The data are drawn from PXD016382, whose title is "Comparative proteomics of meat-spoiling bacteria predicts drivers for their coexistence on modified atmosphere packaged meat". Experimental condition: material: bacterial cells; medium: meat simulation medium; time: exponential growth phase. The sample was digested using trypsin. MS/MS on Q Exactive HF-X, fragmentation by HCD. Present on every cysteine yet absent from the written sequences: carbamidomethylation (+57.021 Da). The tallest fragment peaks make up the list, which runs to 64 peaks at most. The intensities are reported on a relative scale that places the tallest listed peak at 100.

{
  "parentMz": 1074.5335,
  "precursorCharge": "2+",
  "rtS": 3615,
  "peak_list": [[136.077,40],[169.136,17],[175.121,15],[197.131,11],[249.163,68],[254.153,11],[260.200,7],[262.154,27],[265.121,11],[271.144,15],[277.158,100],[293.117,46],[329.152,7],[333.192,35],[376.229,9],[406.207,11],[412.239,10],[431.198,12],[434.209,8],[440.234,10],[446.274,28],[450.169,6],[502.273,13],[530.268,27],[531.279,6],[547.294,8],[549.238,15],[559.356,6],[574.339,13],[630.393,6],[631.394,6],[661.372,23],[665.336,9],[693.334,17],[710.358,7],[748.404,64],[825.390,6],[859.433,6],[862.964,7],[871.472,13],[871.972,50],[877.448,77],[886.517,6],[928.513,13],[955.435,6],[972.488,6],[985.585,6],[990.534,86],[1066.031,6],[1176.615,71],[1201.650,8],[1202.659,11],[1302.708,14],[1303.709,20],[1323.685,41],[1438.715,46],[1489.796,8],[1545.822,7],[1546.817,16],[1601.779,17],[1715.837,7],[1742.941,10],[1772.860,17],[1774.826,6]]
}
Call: LYVGNYDFWLESSQLASR (near certain)
Mods: none; Monoisotopic mass: 2147.0324 Da; Explained intensity: 68%; Bonds covered: 16 of 17; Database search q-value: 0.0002; Neutral mass: 2147.052 Da
Peak assignments:
- imm Y, 136.077
- y_1, 175.121
- a_2, 249.163
- y_2, 262.154
- internal VGN, 271.144
- b_2, 277.158
- y_3, 333.192
- b_3, 376.229
- internal YVGN, 434.209
- y_4, 446.274
- internal GNYD, 450.169
- b_5-NH3, 530.268
- b_5, 547.294
- y_5, 574.339
- y_6, 661.372
- b_6-NH3, 693.334
- b_6, 710.358
- y_7, 748.404
- b_7, 825.390
- y_8-H2O, 859.433
- y_8, 877.448
- b_8-NH3, 955.435
- y_9, 990.534
- parent-NH3 2+, 1066.031
- y_10, 1176.615
- y_11, 1323.685
- y_12, 1438.715
- y_13, 1601.779
- y_14, 1715.837
- y_15, 1772.860